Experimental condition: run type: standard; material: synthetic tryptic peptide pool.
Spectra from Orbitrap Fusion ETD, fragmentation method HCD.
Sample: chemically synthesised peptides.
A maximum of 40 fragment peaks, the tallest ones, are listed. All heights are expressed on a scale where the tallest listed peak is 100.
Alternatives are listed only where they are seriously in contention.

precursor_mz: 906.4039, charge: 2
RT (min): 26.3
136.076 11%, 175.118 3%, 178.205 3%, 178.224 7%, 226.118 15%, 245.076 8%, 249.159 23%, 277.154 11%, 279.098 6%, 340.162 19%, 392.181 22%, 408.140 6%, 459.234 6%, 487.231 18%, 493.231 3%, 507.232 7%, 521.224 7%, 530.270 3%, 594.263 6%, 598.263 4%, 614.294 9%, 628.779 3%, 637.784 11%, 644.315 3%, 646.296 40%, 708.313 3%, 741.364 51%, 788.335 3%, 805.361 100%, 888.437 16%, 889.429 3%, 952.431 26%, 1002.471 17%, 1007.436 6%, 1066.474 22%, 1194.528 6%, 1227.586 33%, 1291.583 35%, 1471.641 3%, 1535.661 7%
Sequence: IYDEPQNFPNSGM[+15.9949]QR - 99%
Mods: oxidation on M13
Formula: C77H114N22O27S
Precursor error: -0.7 ppm
Explained intensity: 96%
Precursor neutral mass: 1810.793 Da
Stretches of unproven order: I1-Y2, G12-Q14
Assigned peaks:
- 175.118: y1
- 507.232: y4
- 594.263: y5
- 708.313: y6
- 805.361: y7
- 952.431: y8
- 1066.474: y9
- 1194.528: y10
- 1291.583: y11
- 646.296: y11++
- 1535.661: y13
- 277.154: b2
- 392.181: b3
- 521.224: b4
- 1007.436: b8
- 530.270: y5-CH4SO
- 644.315: y6-CH4SO
- 741.364: y7-CH4SO
- 788.335: y7-NH3
- 888.437: y8-CH4SO
- 1002.471: y9-CH4SO
- 1227.586: y11-CH4SO
- 614.294: y11-CH4SO++
- 637.784: y11-NH3++
- 1471.641: y13-CH4SO
- 249.159: a2
- 493.231: a4
- 226.118: internal-PQ
- 245.076: internal-DE
- 279.098: internal-YD
- 340.162: internal-PQN
- 408.140: internal-YDE
- 487.231: internal-PQNF
- 136.076: imm. Y
- 889.429: y8-CH4SO isotope